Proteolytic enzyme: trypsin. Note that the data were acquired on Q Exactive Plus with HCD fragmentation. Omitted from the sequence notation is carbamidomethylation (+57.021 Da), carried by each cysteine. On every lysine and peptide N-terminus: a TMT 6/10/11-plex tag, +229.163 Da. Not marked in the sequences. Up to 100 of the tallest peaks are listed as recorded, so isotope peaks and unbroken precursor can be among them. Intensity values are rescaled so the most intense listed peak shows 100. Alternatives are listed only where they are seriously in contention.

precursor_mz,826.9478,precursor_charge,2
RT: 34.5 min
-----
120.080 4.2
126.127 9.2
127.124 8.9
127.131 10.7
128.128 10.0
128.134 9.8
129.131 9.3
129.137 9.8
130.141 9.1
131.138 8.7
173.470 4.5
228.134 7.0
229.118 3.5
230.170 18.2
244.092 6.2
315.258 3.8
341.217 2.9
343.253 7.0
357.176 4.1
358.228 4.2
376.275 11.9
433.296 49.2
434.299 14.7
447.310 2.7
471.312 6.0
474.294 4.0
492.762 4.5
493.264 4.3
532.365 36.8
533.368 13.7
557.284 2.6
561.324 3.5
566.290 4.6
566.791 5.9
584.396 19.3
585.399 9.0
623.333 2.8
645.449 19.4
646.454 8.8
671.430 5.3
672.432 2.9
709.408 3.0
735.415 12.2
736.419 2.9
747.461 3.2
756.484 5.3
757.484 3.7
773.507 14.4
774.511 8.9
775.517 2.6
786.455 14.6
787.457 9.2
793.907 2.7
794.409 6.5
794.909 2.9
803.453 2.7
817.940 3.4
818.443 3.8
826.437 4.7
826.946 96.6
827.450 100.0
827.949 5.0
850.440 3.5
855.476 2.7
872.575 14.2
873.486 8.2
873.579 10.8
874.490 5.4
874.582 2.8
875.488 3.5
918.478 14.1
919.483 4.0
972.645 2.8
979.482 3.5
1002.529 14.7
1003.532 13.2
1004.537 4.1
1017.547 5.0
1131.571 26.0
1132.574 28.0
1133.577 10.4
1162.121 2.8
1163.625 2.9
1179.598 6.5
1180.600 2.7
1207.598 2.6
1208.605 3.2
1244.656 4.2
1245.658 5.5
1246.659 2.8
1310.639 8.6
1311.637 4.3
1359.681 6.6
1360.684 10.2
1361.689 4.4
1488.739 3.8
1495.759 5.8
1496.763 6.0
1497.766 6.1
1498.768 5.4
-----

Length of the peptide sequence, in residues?
Peptide length = 13 residues.

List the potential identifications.
LMSIEDVFSIGGR
Conf.: 0.99

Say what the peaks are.
y7+: 735.415
y8+: 850.440
y9+: 979.482
y11+: 1179.598
y12+: 1310.639
b1+: 343.253
b2+: 474.294
b3+: 561.324
b5+: 803.453
b6+: 918.478
b7+: 1017.547
a1+: 315.258
precursor-H2O++: 817.940
precursor++: 826.946
imm(F): 120.080
cleaved tag: 230.170
reporter: 126.127
reporter: 127.124
reporter: 127.131
reporter: 128.128
reporter: 128.134
reporter: 129.131
reporter: 129.137
reporter: 130.141
reporter: 131.138
y7+ M+1: 736.419
precursor-H2O++ M+1: 818.443
precursor++ M+1: 827.450
precursor++ M+2: 827.949
b6+ M+1: 919.483
y11+ M+1: 1180.600
y12+ M+1: 1311.637